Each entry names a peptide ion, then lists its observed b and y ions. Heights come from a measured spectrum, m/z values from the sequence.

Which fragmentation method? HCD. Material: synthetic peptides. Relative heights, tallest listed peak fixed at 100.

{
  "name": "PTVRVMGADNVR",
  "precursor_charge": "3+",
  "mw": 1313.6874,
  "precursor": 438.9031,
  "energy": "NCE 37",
  "peaks": [[175.12,42,"y_1"],[199.11,4,"b_2"],[227.64,13,"b_4²⁺"],[274.19,5,"y_2"],[277.18,2,"b_5²⁺"],[371.21,8,"b_7²⁺"],[388.23,38,"y_3"],[454.28,8,"b_4"],[503.26,9,"y_4"],[509.27,7,"y_9²⁺"],[521.26,1,"b_10²⁺"],[553.35,4,"b_5"],[558.80,31,"y_10²⁺"],[574.29,6,"y_5"],[609.32,100,"y_11²⁺"],[631.32,31,"y_6"],[684.39,6,"b_6"],[741.41,3,"b_7"],[762.36,21,"y_7"],[861.42,21,"y_8"]]
}

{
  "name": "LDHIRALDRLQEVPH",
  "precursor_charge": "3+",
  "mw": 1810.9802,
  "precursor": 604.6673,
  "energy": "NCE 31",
  "peaks": [[156.08,69,"y_1"],[229.12,2,"b_2"],[240.13,2,"b_4²⁺"],[253.13,78,"y_2"],[352.20,3,"y_3"],[366.18,5,"b_3"],[439.75,11,"y_7²⁺"],[545.81,4,"b_9²⁺"],[589.32,7,"y_10²⁺"],[602.35,2,"b_10²⁺"],[666.38,19,"b_11²⁺"],[667.37,6,"y_11²⁺"],[706.40,2,"b_6"],[722.38,9,"y_6"],[723.91,4,"y_12²⁺"],[730.90,100,"b_12²⁺"],[780.44,93,"b_13²⁺"],[828.96,7,"b_14²⁺"],[849.96,1,"y_14²⁺"],[934.51,6,"b_8"]]
}

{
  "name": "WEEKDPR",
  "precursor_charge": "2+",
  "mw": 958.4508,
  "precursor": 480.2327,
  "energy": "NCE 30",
  "peaks": [[175.12,10,"y_1"],[272.17,100,"y_2"],[316.13,4,"b_2"],[387.20,2,"y_3"],[445.17,1,"b_3"],[644.34,5,"y_5"],[688.29,30,"b_5"],[773.38,5,"y_6"]]
}

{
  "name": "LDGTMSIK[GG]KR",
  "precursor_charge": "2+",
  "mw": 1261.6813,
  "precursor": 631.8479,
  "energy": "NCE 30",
  "peaks": [[175.12,15,"y_1"],[229.12,18,"b_2"],[286.14,8,"b_3"],[303.21,10,"y_2"],[373.24,8,"y_5²⁺"],[387.19,10,"b_4"],[438.76,19,"y_6²⁺"],[489.28,13,"y_7²⁺"],[517.79,100,"y_8²⁺"],[545.35,24,"y_3"],[575.31,65,"y_9²⁺"],[658.44,15,"y_4"],[745.47,59,"y_5"],[876.51,45,"y_6"],[977.56,6,"y_7"],[1034.58,30,"y_8"],[1149.60,15,"y_9"]]
}

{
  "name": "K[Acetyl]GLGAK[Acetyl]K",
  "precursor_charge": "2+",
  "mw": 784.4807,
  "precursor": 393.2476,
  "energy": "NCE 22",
  "peaks": [[147.11,27,"y_1"],[228.13,58,"b_2"],[317.22,17,"y_2"],[341.22,50,"b_3"],[388.26,14,"y_3"],[398.24,5,"b_4"],[445.28,93,"y_4"],[469.28,11,"b_5"],[558.36,73,"y_5"],[615.38,100,"y_6"],[639.38,24,"b_6"]]
}

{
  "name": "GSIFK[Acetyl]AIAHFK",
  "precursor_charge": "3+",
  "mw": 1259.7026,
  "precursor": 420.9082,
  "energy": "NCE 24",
  "peaks": [[145.06,8,"b_2"],[147.11,2,"y_1"],[258.14,2,"b_3"],[294.18,5,"y_2"],[308.18,2,"y_5²⁺"],[343.70,2,"y_6²⁺"],[428.76,22,"y_7²⁺"],[431.24,5,"y_3"],[502.29,100,"y_8²⁺"],[558.83,27,"y_9²⁺"],[602.35,1,"y_10²⁺"],[615.36,9,"y_5"],[686.40,26,"y_6"],[856.50,7,"y_7"],[1003.57,1,"y_8"]]
}

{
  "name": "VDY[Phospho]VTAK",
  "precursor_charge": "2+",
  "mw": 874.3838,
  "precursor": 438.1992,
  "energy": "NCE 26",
  "peaks": [[147.11,17,"y_1"],[215.10,19,"b_2"],[218.15,9,"y_2"],[319.20,15,"y_3"],[388.66,2,"y_6²⁺"],[418.27,7,"y_4"],[458.13,16,"b_3"],[658.25,2,"b_5"],[661.30,41,"y_5"],[776.32,100,"y_6"]]
}

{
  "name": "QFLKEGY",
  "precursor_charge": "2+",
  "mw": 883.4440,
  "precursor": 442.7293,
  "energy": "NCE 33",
  "peaks": [[182.08,84,"y_1"],[239.10,36,"y_2"],[276.13,5,"b_2"],[305.17,3,"y_5²⁺"],[352.19,24,"b_6²⁺"],[368.15,8,"y_3"],[378.70,2,"y_6²⁺"],[389.22,2,"b_3"],[496.24,100,"y_4"],[609.32,57,"y_5"],[703.38,13,"b_6"],[756.39,7,"y_6"]]
}

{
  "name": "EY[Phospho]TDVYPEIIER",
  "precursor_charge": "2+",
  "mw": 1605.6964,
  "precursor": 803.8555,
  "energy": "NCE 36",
  "peaks": [[175.12,32,"y_1"],[304.16,9,"y_2"],[373.08,17,"b_2"],[417.25,8,"y_3"],[530.33,13,"y_4"],[589.15,12,"b_4"],[659.37,8,"y_5"],[756.43,100,"y_6"],[919.49,72,"y_7"],[1018.56,18,"y_8"],[1133.58,17,"y_9"],[1234.63,17,"y_10"]]
}

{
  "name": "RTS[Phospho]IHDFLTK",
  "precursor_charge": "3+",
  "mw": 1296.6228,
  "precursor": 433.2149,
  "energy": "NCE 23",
  "peaks": [[147.11,68,"y_1"],[248.16,29,"y_2"],[258.16,12,"b_2"],[338.15,43,"b_5²⁺"],[361.24,10,"y_3"],[380.70,50,"y_6²⁺"],[395.67,40,"b_6²⁺"],[437.25,77,"y_7²⁺"],[469.20,92,"b_7²⁺"],[508.31,25,"y_4"],[520.74,8,"y_8²⁺"],[525.74,65,"b_8²⁺"],[576.27,33,"b_9²⁺"],[623.34,100,"y_5"],[760.40,7,"y_6"],[937.39,8,"b_7"]]
}

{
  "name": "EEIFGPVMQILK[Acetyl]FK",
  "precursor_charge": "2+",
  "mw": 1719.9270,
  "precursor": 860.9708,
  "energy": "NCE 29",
  "peaks": [[147.11,6,"y_1"],[259.09,100,"b_2"],[294.18,19,"y_2"],[372.18,36,"b_3"],[464.29,26,"y_3"],[519.24,2,"b_4"],[573.34,26,"y_9²⁺"],[576.27,3,"b_5"],[577.37,23,"y_4"],[601.85,10,"y_10²⁺"],[675.39,7,"y_11²⁺"],[690.45,13,"y_5"],[731.93,2,"y_12²⁺"],[772.39,1,"b_7"],[796.45,1,"y_13²⁺"],[818.51,16,"y_6"],[949.55,27,"y_7"],[1048.62,5,"y_8"],[1144.57,1,"b_10"],[1145.68,41,"y_9"],[1202.70,54,"y_10"],[1349.77,30,"y_11"],[1462.85,3,"y_12"]]
}

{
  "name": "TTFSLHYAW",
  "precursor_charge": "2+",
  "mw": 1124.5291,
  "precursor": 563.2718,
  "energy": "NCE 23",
  "peaks": [[203.10,56,"b_2"],[205.10,40,"y_1"],[276.13,6,"y_2"],[350.17,2,"b_3"],[425.71,2,"b_7²⁺"],[437.20,3,"b_4"],[439.20,3,"y_3"],[461.23,4,"b_8²⁺"],[462.22,20,"y_7²⁺"],[512.75,5,"y_8²⁺"],[576.26,7,"y_4"],[687.35,4,"b_6"],[689.34,5,"y_5"],[776.37,29,"y_6"],[850.41,6,"b_7"],[921.45,47,"b_8"],[923.44,100,"y_7"],[1024.49,5,"y_8"]]
}

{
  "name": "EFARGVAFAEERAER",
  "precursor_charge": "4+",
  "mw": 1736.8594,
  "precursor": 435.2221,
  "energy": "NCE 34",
  "peaks": [[175.12,28,"y_1"],[266.15,15,"y_4²⁺"],[304.16,2,"y_2"],[330.68,45,"b_6²⁺"],[336.50,1,"y_8³⁺"],[375.20,9,"y_3"],[395.20,17,"y_6²⁺"],[430.71,88,"y_7²⁺"],[464.24,10,"y_12³⁺"],[487.92,40,"y_13³⁺"],[504.26,94,"b_4"],[531.30,2,"y_4"],[536.95,19,"y_14³⁺"],[539.77,100,"b_10²⁺"],[589.30,2,"y_10²⁺"],[617.81,8,"y_11²⁺"],[660.35,2,"b_6"],[731.38,2,"b_7"],[860.42,2,"y_7"]]
}

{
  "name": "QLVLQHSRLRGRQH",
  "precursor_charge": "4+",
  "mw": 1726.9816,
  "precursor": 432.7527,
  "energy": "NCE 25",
  "peaks": [[156.08,4,"y_1"],[242.15,3,"b_2"],[337.20,3,"y_8³⁺"],[382.88,7,"y_9³⁺"],[425.57,40,"y_10³⁺"],[463.26,89,"y_11³⁺"],[482.29,2,"b_12³⁺"],[496.29,100,"y_12³⁺"],[524.98,12,"b_13³⁺"],[533.98,17,"y_13³⁺"]]
}